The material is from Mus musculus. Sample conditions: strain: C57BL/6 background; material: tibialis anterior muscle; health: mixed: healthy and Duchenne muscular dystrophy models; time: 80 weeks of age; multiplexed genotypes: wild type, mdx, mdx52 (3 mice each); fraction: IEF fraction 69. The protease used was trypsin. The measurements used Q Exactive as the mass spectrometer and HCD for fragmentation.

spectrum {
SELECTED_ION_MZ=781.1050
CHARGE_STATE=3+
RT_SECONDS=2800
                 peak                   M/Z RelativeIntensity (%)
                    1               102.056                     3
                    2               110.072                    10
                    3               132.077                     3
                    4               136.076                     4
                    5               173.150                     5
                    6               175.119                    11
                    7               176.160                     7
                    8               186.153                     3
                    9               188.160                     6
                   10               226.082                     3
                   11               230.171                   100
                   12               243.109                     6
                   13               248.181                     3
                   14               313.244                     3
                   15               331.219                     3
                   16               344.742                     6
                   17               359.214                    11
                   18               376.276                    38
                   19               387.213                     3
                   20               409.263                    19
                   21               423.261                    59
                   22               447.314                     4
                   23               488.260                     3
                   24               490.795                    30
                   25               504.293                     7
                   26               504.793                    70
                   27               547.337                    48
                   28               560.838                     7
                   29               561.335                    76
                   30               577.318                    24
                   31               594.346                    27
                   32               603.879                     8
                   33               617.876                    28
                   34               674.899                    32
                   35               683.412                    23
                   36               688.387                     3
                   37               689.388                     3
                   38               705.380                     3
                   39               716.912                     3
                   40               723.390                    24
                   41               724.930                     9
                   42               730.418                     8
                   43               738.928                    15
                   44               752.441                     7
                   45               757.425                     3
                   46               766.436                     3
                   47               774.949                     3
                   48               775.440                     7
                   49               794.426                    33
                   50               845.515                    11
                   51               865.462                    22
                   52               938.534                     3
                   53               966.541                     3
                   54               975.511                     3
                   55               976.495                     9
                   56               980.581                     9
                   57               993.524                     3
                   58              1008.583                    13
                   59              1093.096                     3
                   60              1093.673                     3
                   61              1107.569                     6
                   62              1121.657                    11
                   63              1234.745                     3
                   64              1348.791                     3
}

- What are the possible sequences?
  [TMT6plex]-EK[TMT6plex]EYLLNQAAEW[Dioxidation]K[TMT6plex], 90%

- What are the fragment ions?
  {"intact tag": 230.17, "b5(2+)": 561.34, "b4(2+)": 504.79, "b3(2+)": 423.26, "y1": 376.28, "y4": 794.43, "b7(2+)": 674.90, "b6(2+)": 617.88, "y2": 594.35, "y3": 723.39, "y2-NH3": 577.32, "y5": 865.46, "b8(2+)": 738.93, "b4": 1008.58, "b1": 359.21, "b3": 845.52, "b5": 1121.66, "y6-NH3": 976.50, "a4": 980.58, "b8-NH3(2+)": 730.42, "internal NQ": 243.11, "y7": 1107.57, "imm(Y)": 136.08, "b7": 1348.79, "b6": 1234.75, "y6-H2O": 975.51, "y6": 993.52, "a1": 331.22, "imm(E)": 102.06, "y6-H2O(2+)": 488.26, "y3-H2O": 705.38, "a5": 1093.67}

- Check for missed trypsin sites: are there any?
  n = 1; after K2.

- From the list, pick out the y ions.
  y1, y2, y3, y4, y5, y6 and y7.